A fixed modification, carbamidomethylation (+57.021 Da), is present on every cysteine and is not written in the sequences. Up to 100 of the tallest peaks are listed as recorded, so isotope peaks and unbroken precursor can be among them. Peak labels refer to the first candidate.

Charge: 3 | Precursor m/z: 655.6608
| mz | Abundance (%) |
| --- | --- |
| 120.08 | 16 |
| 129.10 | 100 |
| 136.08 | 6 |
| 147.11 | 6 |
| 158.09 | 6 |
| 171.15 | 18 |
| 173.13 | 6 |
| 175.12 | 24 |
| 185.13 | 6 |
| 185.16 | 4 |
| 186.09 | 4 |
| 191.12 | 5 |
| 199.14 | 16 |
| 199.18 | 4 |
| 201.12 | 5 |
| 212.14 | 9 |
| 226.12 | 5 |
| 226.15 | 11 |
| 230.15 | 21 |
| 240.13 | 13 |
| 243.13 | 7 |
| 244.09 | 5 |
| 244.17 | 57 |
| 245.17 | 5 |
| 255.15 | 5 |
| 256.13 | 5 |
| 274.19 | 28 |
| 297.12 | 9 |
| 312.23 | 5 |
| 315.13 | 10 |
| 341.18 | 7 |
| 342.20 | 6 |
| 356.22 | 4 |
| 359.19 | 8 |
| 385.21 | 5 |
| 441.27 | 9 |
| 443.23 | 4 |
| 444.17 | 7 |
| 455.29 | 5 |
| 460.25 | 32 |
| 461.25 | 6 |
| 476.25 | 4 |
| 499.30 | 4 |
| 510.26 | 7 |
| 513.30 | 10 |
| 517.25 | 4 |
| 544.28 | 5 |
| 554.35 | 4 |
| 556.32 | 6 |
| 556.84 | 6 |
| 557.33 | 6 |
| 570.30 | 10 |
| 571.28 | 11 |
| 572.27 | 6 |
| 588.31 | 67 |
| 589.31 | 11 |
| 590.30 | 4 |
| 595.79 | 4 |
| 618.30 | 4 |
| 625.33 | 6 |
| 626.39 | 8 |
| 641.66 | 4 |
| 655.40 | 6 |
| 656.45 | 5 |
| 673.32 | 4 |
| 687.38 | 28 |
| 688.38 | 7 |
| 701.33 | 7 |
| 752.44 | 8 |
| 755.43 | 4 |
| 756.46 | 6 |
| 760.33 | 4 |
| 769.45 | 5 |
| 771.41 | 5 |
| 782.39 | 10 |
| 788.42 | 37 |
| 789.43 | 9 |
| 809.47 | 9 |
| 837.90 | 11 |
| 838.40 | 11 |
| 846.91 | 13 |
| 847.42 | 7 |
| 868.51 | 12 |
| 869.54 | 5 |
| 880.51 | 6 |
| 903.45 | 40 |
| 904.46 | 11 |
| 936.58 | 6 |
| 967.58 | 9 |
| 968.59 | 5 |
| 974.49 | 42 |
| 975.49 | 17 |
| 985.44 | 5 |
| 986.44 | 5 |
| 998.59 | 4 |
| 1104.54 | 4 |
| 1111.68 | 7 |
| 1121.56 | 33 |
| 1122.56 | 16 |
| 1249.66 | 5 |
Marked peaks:
- 175.12: y1
- 274.19: y2
- 460.25: y4
- 588.31: y5
- 687.38: y6
- 788.42: y7
- 903.45: y8
- 974.49: y9
- 1121.56: y10
- 1249.66: y11
- 625.33: y11^2+
- 782.39: y14^2+
- 846.91: y15^2+
- 158.09: y1-NH3
- 443.23: y4-NH3
- 570.30: y5-H2O
- 571.28: y5-NH3
- 1104.54: y10-NH3
- 837.90: y15-H2O^2+
- 255.15: b2-H2O
- 256.13: b2-NH3
- 173.13: int(TV-CO)
- 186.09: int(NA)
- 201.12: int(TV)
- 244.09: int(EN)
- 297.12: int(ENA-H2O)
- 315.13: int(ENA)
- 444.17: int(ENAE)
- 476.25: int(AEKF)
- 120.08: imm(F)
- 461.25: y4 13C
- 589.31: y5 13C
- 688.38: y6 13C
- 789.43: y7 13C
- 838.40: y15-H2O^2+ 13C
- 847.42: y15^2+ 13C
- 904.46: y8 13C
- 975.49: y9 13C
- 1122.56: y10 13C
Shortlist: {"[Carbamyl]-TKENAEKFADTVQGEVR": "80%", "TKENAEK[Carbamyl]FADTVQGEVR": "15%"}
From protein: Ketimine reductase mu-crystallin (CRYM, Q14894)

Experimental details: Species: Homo sapiens. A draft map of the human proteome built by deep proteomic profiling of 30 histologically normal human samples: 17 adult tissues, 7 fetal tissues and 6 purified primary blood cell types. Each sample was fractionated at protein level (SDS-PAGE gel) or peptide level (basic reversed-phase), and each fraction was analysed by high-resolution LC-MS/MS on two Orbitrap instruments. Sample details: clinical group: histologically normal; time: fetal; material: ovary; extract: basic reversed-phase peptide fractionation; method: basic reversed-phase fractionation, LTQ Orbitrap Elite; fraction: 18. The proteins were cleaved with trypsin. Fragmentation was done with HCD.